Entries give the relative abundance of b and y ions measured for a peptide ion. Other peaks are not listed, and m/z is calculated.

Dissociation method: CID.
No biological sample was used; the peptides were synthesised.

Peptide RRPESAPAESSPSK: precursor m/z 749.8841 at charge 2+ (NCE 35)
* 234.145[3] "y2"
* 313.210[24] "b2"
* 331.198[26] "y3"
* 418.230[11] "y4"
* 433.236[3] "b8²⁺"
* 497.757[42] "b9²⁺"
* 505.262[47] "y5"
* 539.305[34] "b4"
* 541.273[5] "b10²⁺"
* 584.789[26] "b11²⁺"
* 593.783[8] "y12²⁺"
* 633.315[13] "b12²⁺"
* 634.304[5] "y6"
* 671.833[16] "y13²⁺"
* 676.831[100] "b13²⁺"
* 697.374[18] "b6"
* 802.394[26] "y8"
* 865.464[16] "b8"
* 873.431[21] "y9"
* 960.463[42] "y10"
* 994.506[47] "b9"
* 1081.538[3] "b10"
* 1168.571[5] "b11"
* 1186.559[32] "y12"
* 1342.660[5] "y13"

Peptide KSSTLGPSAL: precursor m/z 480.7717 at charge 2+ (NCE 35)
* 203.139[11] "y2"
* 216.134[4] "b2"
* 290.171[2] "y3"
* 303.166[3] "b3"
* 379.706[2] "b8²⁺"
* 387.224[26] "y4"
* 404.214[12] "b4"
* 415.224[48] "b9²⁺"
* 444.245[100] "y5"
* 517.298[96] "b5"
* 557.329[17] "y6"
* 574.320[28] "b6"
* 658.377[5] "y7"
* 671.372[4] "b7"
* 745.409[7] "y8"
* 758.404[33] "b8"
* 829.441[98] "b9"
* 832.441[1] "y9"

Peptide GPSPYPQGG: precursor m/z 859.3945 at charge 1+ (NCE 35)
* 339.166[2] "b4"
* 358.172[70] "y4"
* 502.230[12] "b5"
* 521.235[6] "y5"
* 599.282[3] "b6"
* 618.288[100] "y6"
* 705.320[20] "y7"
* 727.341[21] "b7"
* 784.362[21] "b8"
* 802.373[2] "y8"

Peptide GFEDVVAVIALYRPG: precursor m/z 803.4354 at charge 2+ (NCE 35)
* 329.193[1] "y3"
* 492.257[2] "y4"
* 548.235[1] "b5"
* 605.341[2] "y5"
* 647.304[2] "b6"
* 676.378[1] "y6"
* 717.393[100] "b13²⁺"
* 765.919[2] "b14²⁺"
* 817.409[2] "b8"
* 930.493[3] "b9"
* 1001.530[5] "b10"
* 1114.614[3] "b11"
* 1277.678[4] "b12"
* 1433.779[10] "b13"

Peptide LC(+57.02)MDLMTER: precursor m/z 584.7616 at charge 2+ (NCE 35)
* 274.122[29] "b2"
* 304.162[3] "y2"
* 405.162[17] "b3"
* 520.189[8] "b4"
* 528.220[26] "y8²⁺"
* 536.250[19] "y4"
* 633.273[7] "b5"
* 649.334[11] "y5"
* 764.314[35] "b6"
* 865.362[2] "b7"
* 895.401[100] "y7"
* 994.404[1] "b8"
* 1055.432[5] "y8"

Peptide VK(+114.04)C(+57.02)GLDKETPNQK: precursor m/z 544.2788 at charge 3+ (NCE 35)
* 195.111[1] "y3²⁺"
* 243.637[7] "y4²⁺"
* 275.171[2] "y2"
* 336.679[1] "b5²⁺"
* 342.214[8] "b2"
* 389.214[4] "y3"
* 422.730[15] "y7²⁺"
* 458.239[2] "b7²⁺"
* 480.243[11] "y8²⁺"
* 486.267[20] "y4"
* 502.244[10] "b3"
* 522.761[34] "b8²⁺"
* 536.785[2] "y9²⁺"
* 559.266[3] "b4"
* 565.296[9] "y10²⁺"
* 573.285[21] "b9²⁺"
* 587.315[20] "y5"
* 621.811[4] "b10²⁺"
* 645.311[100] "y11²⁺"
* 672.350[9] "b5"
* 678.832[10] "b11²⁺"
* 716.357[22] "y6"
* 742.862[16] "b12²⁺"
* 766.380[26] "y12²⁺"
* 787.377[13] "b6"
* 844.452[4] "y7"
* 915.472[2] "b7"
* 1145.562[1] "b9"

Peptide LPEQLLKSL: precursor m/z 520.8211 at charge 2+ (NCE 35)
* 211.144[4] "b2"
* 219.134[14] "y2"
* 340.187[5] "b3"
* 347.229[15] "y3"
* 411.758[2] "b7²⁺"
* 415.753[4] "y7²⁺"
* 455.274[25] "b8²⁺"
* 460.313[11] "y4"
* 464.279[100] "y8²⁺"
* 468.245[35] "b4"
* 573.397[6] "y5"
* 581.329[13] "b5"
* 694.413[27] "b6"
* 701.456[5] "y6"
* 822.508[40] "b7"
* 830.498[13] "y7"
* 909.540[4] "b8"
* 927.551[11] "y8"

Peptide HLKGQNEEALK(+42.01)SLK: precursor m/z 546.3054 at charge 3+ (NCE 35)
* 251.150[27] "b2"
* 259.171[3] "y4²⁺"
* 260.197[6] "y2"
* 282.666[5] "b5²⁺"
* 315.713[5] "y5²⁺"
* 339.688[5] "b6²⁺"
* 347.229[26] "y3"
* 351.231[5] "y6²⁺"
* 379.245[3] "b3"
* 404.209[24] "b7²⁺"
* 415.753[1] "y7²⁺"
* 436.267[1] "b4"
* 468.730[28] "b8²⁺"
* 480.274[1] "y8²⁺"
* 504.249[15] "b9²⁺"
* 517.334[43] "y4"
* 537.295[16] "y9²⁺"
* 560.791[6] "b10²⁺"
* 564.325[13] "b5"
* 601.325[2] "y10²⁺"
* 629.836[3] "y11²⁺"
* 630.419[54] "y5"
* 645.844[15] "b11²⁺"
* 678.368[7] "b6"
* 689.360[14] "b12²⁺"
* 693.883[55] "y12²⁺"
* 701.456[100] "y6"
* 745.902[8] "b13²⁺"
* 750.425[67] "y13²⁺"
* 807.411[4] "b7"
* 830.498[74] "y7"
* 936.453[3] "b8"
* 959.541[14] "y8"
* 1007.490[2] "b9"
* 1073.584[4] "y9"
* 1120.575[2] "b10"
* 1258.664[2] "y11"